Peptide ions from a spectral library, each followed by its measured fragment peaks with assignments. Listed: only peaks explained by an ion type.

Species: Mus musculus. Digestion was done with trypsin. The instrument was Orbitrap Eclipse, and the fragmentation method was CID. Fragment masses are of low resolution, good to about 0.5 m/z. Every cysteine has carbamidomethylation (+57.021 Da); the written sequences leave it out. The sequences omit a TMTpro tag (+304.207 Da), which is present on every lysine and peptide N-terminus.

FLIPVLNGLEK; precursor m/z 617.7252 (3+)
432.9 52 y5(2+)
451.4 413 y1
489.3 36 y6(2+)
494.3 136 b6(2+)
551.4 53 b7(2+)
565.3 25 b2
580.0 999 b8(2+)
587.5 81 y8(2+)
636.5 253 b9(2+)
678.6 373 b3
750.5 67 y4
864.5 26 y5
874.6 178 b5
987.6 64 b6
Conf.: 0.99

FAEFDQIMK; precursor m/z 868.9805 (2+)
451.5 335 y1
582.5 437 y2
652.3 191 b3
695.6 277 y3
799.5 220 b4
806.5 209 y4-NH3
823.5 659 y4
914.5 999 b5
915.5 144 b5 isotope
938.5 155 y5
1042.6 332 b6
1085.6 330 y6
1155.6 467 b7
1156.5 142 b7 isotope
1214.7 194 y7
1285.6 341 y8
1286.6 430 b8
Conf.: 0.99

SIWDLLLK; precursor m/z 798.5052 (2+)
392.4 190 b1
451.4 959 y1
477.4 133 a2
505.1 166 b2
564.6 745 y2
677.4 429 y3
691.6 267 b3
772.6 135 y4-H2O
789.5 529 precursor-H2O(2+)
790.6 687 y4
806.5 342 b4
905.6 390 y5
919.6 704 b5
1032.6 999 b6
1091.7 573 y6
1145.7 797 b7
1146.7 121 b7 isotope
1204.7 282 y7
Conf.: 0.95
Other candidates: SLWDILLK (confidence 0.05)